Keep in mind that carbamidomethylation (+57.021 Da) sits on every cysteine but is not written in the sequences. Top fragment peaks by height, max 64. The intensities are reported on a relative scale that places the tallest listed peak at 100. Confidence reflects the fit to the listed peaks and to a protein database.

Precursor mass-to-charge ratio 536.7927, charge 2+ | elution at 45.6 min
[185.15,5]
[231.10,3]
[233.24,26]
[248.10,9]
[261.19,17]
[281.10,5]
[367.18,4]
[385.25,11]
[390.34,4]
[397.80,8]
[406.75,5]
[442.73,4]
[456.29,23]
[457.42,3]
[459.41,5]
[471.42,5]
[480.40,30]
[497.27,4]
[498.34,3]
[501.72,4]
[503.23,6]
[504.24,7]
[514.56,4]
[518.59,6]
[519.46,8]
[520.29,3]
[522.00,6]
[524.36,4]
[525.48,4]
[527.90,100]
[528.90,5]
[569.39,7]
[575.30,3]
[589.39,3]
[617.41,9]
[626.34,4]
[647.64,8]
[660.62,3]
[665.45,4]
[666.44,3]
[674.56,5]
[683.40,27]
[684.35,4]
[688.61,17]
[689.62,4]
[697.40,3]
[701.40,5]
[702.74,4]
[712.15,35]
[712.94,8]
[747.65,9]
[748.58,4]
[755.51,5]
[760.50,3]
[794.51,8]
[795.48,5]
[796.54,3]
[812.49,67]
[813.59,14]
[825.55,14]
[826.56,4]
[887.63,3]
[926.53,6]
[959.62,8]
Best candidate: LFENLAHTK
Reliability: 99%
Monoisotopic mass: 1071.5713 Da
Error: -0.4 ppm
Intensity explained: 67%
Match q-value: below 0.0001
From protein: Allophanate hydrolase subunit 2 (NWMN_0686, A0A0H3KF20)
Protein positions: 164-172
Residues the ladder does not order: none
Peaks accounted for: 248.10 y2, 385.25 y3, 456.29 y4, 569.39 y5, 683.40 y6, 812.49 y7, 406.75 y7++, 959.62 y8, 480.40 y8++, 261.19 b2, 390.34 b3, 504.24 b4, 617.41 b5, 688.61 b6, 825.55 b7, 926.53 b8, 665.45 y6-H2O, 794.51 y7-H2O, 233.24 a2, 589.39 a5, 527.90 p-H2O++, 457.42 y4 isotope, 684.35 y6 isotope, 689.62 b6 isotope, 813.59 y7 isotope, 826.56 b7 isotope

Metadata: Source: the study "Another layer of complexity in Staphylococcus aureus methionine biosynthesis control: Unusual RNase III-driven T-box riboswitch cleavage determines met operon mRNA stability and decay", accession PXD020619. The biological material was derived from Staphylococcus aureus subsp. aureus str. Newman. For digestion, trypsin was used. Fragmentation by CID. Expect fragment mass errors of up to 0.5 m/z.